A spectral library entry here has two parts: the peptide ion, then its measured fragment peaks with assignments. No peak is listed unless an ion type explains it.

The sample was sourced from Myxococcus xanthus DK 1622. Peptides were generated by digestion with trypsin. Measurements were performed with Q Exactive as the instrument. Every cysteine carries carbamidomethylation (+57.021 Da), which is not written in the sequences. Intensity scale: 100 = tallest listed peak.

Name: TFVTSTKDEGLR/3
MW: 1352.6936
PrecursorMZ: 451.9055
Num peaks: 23
102.056 4 imm(E)
112.087 3 imm(R-NH3)
120.081 33 imm(F)
158.093 8 y1-NH3
175.119 46 y1
221.129 100 a2
249.123 21 b2
271.175 2 y2-NH3
345.224 7 y3
359.199 6 y6++
409.723 9 y7++
444.232 2 y8-H2O++
474.268 11 y4
494.756 3 y9-H2O++
503.762 32 y9++
544.290 4 y10-H2O++
553.296 18 y10++
589.297 22 y5
626.831 4 y11++
717.384 13 y6
818.435 9 y7
905.469 16 y8
1006.518 8 y9
Confidence: confident

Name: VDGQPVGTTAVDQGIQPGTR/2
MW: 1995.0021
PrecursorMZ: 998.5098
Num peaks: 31
169.134 22 internal PV-CO
175.119 19 y1
187.107 5 a2
197.128 17 internal PV
215.102 25 b2
254.150 3 internal PVG
301.115 39 internal DGQ
355.199 4 internal PVGT
382.173 11 b4-H2O
400.182 34 b4
430.241 100 y4
456.242 4 internal PVGTT
480.209 4 b5-NH3
497.231 6 b5
558.300 22 y5
596.304 15 b6
728.406 19 y7
790.416 13 y16-NH3++
798.924 36 y16++
839.432 4 y8-NH3
856.461 38 y8
908.449 6 b10-H2O
971.490 40 y9
1070.557 28 y10
1141.598 27 y11
1242.646 35 y12
1343.699 18 y13
1382.708 4 y14-H2O
1400.711 91 y14
1579.822 7 y16-NH3
1596.834 84 y16
Confidence: confident

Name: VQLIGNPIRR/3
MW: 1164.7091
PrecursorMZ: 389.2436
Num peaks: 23
84.045 8 imm(Q-NH3)
86.097 100 imm(L/I)
87.056 2 imm(N)
101.071 6 imm(Q)
112.087 7 imm(R-NH3)
157.108 2 y1-H2O
158.092 2 y1-NH3
175.119 36 y1
200.139 6 a2
211.107 7 b2-NH3
228.135 17 b2
262.669 1 y4-NH3++
271.181 4 y4++
328.203 5 y5++
356.715 15 y6++
413.256 16 y7++
469.798 51 y8++
524.332 2 y4-NH3
525.316 19 y9-NH3++
533.828 15 y9++
541.353 1 y4
695.395 9 y6-NH3
712.417 5 y6
Confidence: confident

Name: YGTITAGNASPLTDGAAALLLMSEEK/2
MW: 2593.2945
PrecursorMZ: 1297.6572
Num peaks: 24
211.143 9 internal PL
215.140 7 internal TI
221.093 7 b2
258.146 5 y2-H2O
304.130 21 b3-H2O
322.141 28 b3
492.233 31 y4
623.274 20 y5
736.360 33 y6
761.353 7 b8-NH3
832.386 7 b9-NH3
849.428 35 y7
918.439 8 b10-H2O
962.522 8 y8
1033.561 10 y9
1104.597 7 y10
1232.658 31 y12
1347.682 7 y13
1348.685 10 y13 M+1
1658.876 51 y16
1659.872 100 y16 M+1
1745.905 27 b19
1746.906 56 b19 M+1
1987.990 8 y20
Confidence: confident

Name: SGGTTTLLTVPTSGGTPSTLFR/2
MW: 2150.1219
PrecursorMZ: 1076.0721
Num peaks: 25
175.119 4 y1
285.119 2 b4-H2O
298.177 1 internal TVP
303.130 1 b4
322.188 1 y2
386.164 3 b5-H2O
487.213 5 b6-H2O
505.223 2 b6
600.299 9 b7-H2O
720.403 5 y6
731.399 2 b8
814.431 9 b9-H2O
832.441 2 b9
913.498 5 b10-H2O
935.493 3 y9
1022.525 2 y10
1123.566 2 y11
1202.614 3 y12-H2O
1220.627 100 y12
1319.696 14 y13
1420.743 42 y14
1515.825 1 y15-H2O
1533.828 20 y15
1646.911 4 y16
1747.946 2 y17
Confidence: confident